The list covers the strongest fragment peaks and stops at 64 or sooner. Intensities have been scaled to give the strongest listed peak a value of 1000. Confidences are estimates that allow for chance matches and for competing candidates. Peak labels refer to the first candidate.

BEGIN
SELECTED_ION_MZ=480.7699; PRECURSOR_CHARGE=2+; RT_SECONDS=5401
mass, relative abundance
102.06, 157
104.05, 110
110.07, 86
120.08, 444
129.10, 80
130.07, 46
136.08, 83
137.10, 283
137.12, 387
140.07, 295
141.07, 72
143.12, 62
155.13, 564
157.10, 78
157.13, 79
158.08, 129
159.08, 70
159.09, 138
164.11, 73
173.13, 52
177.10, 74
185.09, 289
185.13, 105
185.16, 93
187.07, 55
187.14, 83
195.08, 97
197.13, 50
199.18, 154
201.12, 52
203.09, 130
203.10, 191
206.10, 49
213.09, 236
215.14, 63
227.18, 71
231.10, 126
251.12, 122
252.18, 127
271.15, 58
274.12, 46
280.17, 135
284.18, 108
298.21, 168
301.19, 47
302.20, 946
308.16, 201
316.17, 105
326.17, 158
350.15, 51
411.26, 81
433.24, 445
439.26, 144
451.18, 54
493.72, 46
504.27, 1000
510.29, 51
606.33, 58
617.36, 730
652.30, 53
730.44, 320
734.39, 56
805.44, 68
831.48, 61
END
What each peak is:
504.27	y4
302.20	y2
617.36	y5
155.13	y1
433.24	y3
120.08	Imm-F
137.12	y1-H2O
730.44	y6
213.09	b2-H2O
203.10	a2
298.21	internal LLA
326.17	b3-H2O
102.06	a1
199.18	internal LL-CO
439.26	b4-H2O
203.09	internal AM
231.10	b2
104.05	Imm-M
284.18	y2-H2O
316.17	internal LAM
185.13	internal LA
187.14	internal TL-CO
157.13	internal LA-CO
227.18	internal LL
215.14	internal TL
831.48	y7
510.29	b5-H2O
350.15	internal AMF
197.13	internal TL-H2O
Leading candidate: ETLLAMFK(+8.01)
ID confidence: 0.99
Alternatives: n/a
Calculated monoisotopic mass: 959.5241 Da | Precursor mass error: +1.2 ppm | Share of listed intensity explained: 68% | Cleavages seen: 7 of 7 | From protein: Threonine--tRNA ligase 1, cytoplasmic (TARS1, P26639) | Protein's organism: Homo sapiens | Measured neutral mass: 959.525 Da | Stretches of unproven order: none

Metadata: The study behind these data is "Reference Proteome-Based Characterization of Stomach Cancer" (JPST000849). Organism of origin: Homo sapiens. Recorded for this sample: strain: SNU-1; material: cells; health: stomach cancer; fraction: fraction 7. Proteolysis was carried out with trypsin. MS/MS on Q Exactive, fragmentation by HCD.